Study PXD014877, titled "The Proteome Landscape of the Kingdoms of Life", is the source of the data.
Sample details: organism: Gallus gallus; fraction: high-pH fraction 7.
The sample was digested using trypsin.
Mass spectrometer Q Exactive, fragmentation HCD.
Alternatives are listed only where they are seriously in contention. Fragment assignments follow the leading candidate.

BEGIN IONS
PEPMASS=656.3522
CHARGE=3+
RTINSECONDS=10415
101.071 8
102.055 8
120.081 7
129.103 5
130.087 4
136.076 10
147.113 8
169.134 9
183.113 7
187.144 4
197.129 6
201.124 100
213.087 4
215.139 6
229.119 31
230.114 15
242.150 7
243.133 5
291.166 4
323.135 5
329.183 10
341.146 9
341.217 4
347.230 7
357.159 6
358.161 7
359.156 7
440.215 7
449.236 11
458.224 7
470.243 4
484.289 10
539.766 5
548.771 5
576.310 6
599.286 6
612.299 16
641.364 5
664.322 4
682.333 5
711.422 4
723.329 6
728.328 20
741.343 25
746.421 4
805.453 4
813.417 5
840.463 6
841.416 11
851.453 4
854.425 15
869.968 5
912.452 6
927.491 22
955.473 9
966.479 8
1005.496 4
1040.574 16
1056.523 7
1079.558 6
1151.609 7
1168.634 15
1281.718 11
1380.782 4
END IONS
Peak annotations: 101.07 [imm(Q)] | 102.06 [imm(E)] | 129.10 [y1-H2O] | 130.09 [y1-NH3] | 147.11 [y1] | 201.12 [a2] | 215.14 [internal LE-CO] | 229.12 [b2] | 230.11 [internal TQ] | 242.15 [internal IQ] | 243.13 [internal LE] | 329.18 [internal TQV] | 341.15 [internal ETQ-H2O] | 341.22 [internal QVI] | 347.23 [y3] | 358.16 [b3] | 359.16 [internal ETQ] | 458.22 [internal ETQV] | 484.29 [y4] | 576.31 [y10-NH3++] | 641.36 [y11++] | 711.42 [y6] | 746.42 [y13-NH3++] | 805.45 [y14++] | 840.46 [y7] | 854.43 [b15++] | 869.97 [y15++] | 927.49 [b8] | 1040.57 [b9] | 1151.61 [y10-NH3] | 1168.63 [y10] | 1281.72 [y11] | 1380.78 [y12]
Match: DLETQVIQLSEQVHSLK
Probability: 99%
PTMs: none
Monoisotopic mass: 1966.0371 Da
Precursor mass error: -1.2 ppm
Bonds covered: 13 of 16
Protein: Microtubule-associated protein RP/EB family member 2 (MAPRE2, Q5ZKK1)
Residues: 239-255
Species: Gallus gallus
Observed mass: 1966.035 Da
Residues the ladder does not order: D1-L2, T4-Q5, Q12-V13